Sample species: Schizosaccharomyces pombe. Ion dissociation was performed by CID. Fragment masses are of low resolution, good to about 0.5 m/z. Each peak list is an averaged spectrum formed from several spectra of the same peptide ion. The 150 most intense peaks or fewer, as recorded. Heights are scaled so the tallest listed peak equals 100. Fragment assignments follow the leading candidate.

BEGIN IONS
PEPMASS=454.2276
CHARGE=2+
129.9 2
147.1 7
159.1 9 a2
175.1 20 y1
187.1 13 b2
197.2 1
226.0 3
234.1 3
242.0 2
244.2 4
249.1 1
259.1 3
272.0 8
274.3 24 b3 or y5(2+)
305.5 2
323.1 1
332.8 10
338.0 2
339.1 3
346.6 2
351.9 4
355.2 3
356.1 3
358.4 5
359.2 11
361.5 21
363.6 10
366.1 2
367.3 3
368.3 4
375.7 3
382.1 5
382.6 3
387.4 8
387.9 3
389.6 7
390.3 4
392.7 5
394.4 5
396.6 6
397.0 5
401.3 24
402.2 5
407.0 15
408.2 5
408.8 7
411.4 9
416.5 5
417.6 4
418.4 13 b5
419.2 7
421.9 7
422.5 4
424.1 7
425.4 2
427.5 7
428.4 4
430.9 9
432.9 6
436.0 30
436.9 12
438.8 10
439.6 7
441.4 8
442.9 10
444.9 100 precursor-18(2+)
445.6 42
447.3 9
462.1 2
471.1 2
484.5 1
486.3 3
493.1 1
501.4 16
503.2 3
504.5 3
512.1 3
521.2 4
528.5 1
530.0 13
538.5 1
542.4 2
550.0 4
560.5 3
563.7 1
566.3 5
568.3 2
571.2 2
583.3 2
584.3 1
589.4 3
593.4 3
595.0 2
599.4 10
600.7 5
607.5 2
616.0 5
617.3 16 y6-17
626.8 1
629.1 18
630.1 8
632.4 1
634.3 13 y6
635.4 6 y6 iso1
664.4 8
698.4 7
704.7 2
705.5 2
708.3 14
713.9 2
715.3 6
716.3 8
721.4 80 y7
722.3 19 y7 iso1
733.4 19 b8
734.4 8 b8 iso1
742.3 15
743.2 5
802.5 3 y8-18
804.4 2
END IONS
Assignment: SVSSGEVSR (prob. 0.90)
Mods: none
Formula: C35H62N12O16
Calculated monoisotopic mass: 906.4407 Da
From protein: BRCT-containing protein 1 (brc1, Q10337)
Position in protein: 614-622
Species: Schizosaccharomyces pombe
Stretches of unproven order: S1-V2, S4-G5, E6-S8